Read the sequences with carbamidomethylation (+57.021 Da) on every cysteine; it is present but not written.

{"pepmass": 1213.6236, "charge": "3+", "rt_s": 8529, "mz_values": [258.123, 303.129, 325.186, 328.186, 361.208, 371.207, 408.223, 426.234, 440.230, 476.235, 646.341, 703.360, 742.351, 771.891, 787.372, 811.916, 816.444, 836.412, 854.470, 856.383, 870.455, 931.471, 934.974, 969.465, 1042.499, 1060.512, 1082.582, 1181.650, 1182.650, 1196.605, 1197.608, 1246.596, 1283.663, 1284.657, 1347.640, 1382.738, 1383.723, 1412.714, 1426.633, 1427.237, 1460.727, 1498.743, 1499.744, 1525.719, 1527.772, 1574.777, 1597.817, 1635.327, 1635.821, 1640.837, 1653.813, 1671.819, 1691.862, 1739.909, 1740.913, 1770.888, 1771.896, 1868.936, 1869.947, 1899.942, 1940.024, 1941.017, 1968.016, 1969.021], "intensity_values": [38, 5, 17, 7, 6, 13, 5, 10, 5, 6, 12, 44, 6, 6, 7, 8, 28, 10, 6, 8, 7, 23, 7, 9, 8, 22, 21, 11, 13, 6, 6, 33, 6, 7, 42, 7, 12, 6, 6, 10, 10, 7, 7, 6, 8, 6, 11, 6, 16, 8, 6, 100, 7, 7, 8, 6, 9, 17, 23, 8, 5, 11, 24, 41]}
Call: WALSQSNPSALRETVVEVPNITWEDIGGLDDVK - probable
Calculated mass: 3637.8264 Da
Bonds covered: 19 of 32
Precursor neutral mass: 3637.849 Da
Stretches of unproven order: W1-A2, S4-N7, P8-A10, L11-V15, G28-L29, D31-K33
Assignments:
b2 258.123
SQS internal 303.129
PNI internal 325.186
VVE internal 328.186
y3 361.208
b3 371.207
PNIT internal 426.234
b4-18 440.230
y4 476.235
y6 646.341
y7 703.360
b7 787.372
b15-18^2 811.916
y8 816.444
y15^2 836.412
b16^2 870.455
y9 931.471
b17^2 934.974
b10 1042.499
y10 1060.512
y11 1246.596
y12 1347.640
y13 1460.727
y14 1574.777
b15 1640.837
y15-18 1653.813
y15 1671.819
b16 1739.909
b16+i 1740.913
y16 1770.888
y16+i 1771.896
b17 1868.936
b17+i 1869.947
y17 1899.942
a18 1940.024
a18+i 1941.017
b18 1968.016
b18+i 1969.021

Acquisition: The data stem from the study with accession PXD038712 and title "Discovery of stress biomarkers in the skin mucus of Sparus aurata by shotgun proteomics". Species: Sparus aurata. Sample details: material: skin mucus; treatment: hypoxia. The digest was prepared with trypsin. The data come from Q Exactive.